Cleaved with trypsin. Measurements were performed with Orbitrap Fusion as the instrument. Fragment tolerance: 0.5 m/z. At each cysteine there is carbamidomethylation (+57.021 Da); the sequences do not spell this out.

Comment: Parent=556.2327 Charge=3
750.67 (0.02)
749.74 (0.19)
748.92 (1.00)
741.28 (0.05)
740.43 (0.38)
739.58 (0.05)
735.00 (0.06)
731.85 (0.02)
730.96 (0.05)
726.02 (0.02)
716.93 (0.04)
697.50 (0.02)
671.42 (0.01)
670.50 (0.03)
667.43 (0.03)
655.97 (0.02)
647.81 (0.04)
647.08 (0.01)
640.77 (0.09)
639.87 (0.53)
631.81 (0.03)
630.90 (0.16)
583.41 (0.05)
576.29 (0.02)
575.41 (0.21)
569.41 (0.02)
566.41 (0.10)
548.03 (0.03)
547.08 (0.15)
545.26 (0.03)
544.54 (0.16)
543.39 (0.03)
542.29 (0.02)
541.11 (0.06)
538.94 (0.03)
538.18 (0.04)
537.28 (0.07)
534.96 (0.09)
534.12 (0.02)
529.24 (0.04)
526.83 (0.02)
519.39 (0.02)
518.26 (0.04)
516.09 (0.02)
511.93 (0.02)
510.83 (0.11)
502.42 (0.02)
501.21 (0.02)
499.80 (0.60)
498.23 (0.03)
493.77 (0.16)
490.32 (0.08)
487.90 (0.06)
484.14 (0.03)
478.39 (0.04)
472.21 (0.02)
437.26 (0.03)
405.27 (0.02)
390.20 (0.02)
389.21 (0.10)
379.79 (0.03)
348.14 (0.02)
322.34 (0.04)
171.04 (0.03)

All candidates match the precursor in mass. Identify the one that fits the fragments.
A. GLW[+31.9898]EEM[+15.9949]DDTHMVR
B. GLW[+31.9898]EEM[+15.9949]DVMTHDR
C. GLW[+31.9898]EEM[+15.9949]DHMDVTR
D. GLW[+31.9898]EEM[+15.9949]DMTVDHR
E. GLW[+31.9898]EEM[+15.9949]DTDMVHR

(A)
Matches (b and y ions) = 15 for A, 10 for B, 11 for C, 10 for D and 11 for E.

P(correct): 90%
Assigned peaks: 171.04: b2, 379.79: y6 2+, 389.21: b3, 390.20: b3 13C, 437.26: y7 2+, 499.80: y11 3+, 510.83: y8 2+, 518.26: b4, 566.41: y9-H2O 2+, 575.41: y9 2+, 630.90: y10-H2O 2+, 639.87: y10 2+, 748.92: y11 2+